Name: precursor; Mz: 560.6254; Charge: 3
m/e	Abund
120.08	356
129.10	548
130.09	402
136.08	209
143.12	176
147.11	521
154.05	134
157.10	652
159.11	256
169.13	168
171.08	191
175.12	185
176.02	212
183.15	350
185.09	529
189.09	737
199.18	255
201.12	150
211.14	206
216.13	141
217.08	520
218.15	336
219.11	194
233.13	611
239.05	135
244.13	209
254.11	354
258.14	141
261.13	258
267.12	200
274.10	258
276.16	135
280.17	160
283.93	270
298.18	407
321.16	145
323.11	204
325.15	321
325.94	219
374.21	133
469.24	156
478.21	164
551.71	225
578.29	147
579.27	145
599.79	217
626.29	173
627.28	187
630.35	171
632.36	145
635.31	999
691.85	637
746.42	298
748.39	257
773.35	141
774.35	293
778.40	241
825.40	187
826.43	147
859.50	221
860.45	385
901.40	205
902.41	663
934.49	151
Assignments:
y1-H2O 129.10
y1-NH3 130.09
y1 147.11
a2 157.10
y3 2+ 159.11
b2 185.09
y2-NH3 201.12
y2 218.15
y5-H2O 2+ 258.14
b3-H2O 280.17
b3 298.18
y8-NH3 2+ 469.24
y10 2+ 599.79
y6 632.36
y11 2+ 635.31
y12 2+ 691.85
y13 2+ 748.39
First choice: SPLLAEDQH[Carbamidomethyl]VSEVAK
Chance of being right: 30%
Could also be: SPLLAED[Carbamidomethyl]QHVSEVAK 25%; SPLLAE[Carbamidomethyl]DQHVSEVAK 20%
Neutral mass: 1678.854 Da

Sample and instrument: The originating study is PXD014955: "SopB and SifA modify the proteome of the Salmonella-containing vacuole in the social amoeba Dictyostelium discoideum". Organisms in this study: Dictyostelium discoideum and Salmonella enterica subsp. enterica serovar Typhimurium str. 14028S. The sample: fraction: gel slice 1. The protease here was trypsin. Fragmentation: HCD; instrument: Q Exactive.